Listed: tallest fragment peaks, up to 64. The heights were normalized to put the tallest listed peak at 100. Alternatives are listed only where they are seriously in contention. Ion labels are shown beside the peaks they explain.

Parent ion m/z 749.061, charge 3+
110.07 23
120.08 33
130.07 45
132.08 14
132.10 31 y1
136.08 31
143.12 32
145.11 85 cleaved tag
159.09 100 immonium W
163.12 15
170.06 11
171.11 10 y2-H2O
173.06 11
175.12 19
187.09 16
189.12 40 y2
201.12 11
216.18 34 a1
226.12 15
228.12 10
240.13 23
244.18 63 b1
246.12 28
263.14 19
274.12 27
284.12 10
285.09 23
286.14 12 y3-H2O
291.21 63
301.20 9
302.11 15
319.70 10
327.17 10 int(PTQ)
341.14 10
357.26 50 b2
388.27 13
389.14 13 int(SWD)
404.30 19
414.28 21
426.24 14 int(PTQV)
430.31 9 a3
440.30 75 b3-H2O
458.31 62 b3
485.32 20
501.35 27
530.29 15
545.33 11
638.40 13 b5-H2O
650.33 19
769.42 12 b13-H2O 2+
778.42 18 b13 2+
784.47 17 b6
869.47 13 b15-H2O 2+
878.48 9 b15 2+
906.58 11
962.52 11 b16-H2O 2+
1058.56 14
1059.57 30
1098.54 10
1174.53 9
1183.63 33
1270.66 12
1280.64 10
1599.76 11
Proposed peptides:
- (itraq4)-VLTPTQVMNRPSSISWDGL (0.90)
Theoretical neutral mass: 2244.1694 Da
Explained intensity: 46%
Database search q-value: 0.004
Neutral mass: 2244.161 Da

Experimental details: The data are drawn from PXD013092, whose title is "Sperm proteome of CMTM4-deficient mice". Sample from Mus musculus. Recorded for this sample: material: sperm; itraq mix: Cmtm4 knockout and wild type. Digest: trypsin. Spectra were acquired on Q Exactive.